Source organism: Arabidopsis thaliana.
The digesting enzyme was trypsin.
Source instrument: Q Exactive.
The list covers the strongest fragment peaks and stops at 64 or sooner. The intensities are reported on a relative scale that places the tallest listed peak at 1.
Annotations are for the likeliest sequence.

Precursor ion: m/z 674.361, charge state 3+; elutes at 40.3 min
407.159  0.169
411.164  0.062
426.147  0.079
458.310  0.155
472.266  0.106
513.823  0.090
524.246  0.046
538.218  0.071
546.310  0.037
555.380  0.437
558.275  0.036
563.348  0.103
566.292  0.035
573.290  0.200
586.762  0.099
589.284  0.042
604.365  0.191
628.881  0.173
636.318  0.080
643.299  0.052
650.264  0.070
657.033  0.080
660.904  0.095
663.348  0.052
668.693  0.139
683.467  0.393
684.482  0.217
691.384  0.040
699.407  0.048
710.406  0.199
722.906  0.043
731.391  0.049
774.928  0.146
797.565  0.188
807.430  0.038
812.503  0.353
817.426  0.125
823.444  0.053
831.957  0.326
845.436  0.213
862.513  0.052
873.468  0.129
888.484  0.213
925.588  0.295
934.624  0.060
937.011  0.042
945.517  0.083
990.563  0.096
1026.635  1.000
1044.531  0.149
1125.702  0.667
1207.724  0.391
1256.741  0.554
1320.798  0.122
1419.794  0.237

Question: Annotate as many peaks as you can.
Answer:
- 458.310: y4+
- 683.467: y6+
- 812.503: y7+
- 925.588: y8+
- 1026.635: y9+
- 513.823: y9++
- 1125.702: y10+
- 563.348: y10++
- 1256.741: y11+
- 628.881: y11++
- 1419.794: y12+
- 710.406: y12++
- 774.928: y13++
- 831.957: y14++
- 888.484: y15++
- 945.517: y16++
- 823.444: y14-NH3++
- 937.011: y16-NH3++
- 668.693: precursor-NH3+++
- 407.159: NEY internal

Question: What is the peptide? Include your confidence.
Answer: MNLNEYMVTLEKPLGIR [99%]

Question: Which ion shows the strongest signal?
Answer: mz=1026.635; ion=y9+; description=the last 9 residues (TLEKPLGIR), charge 1+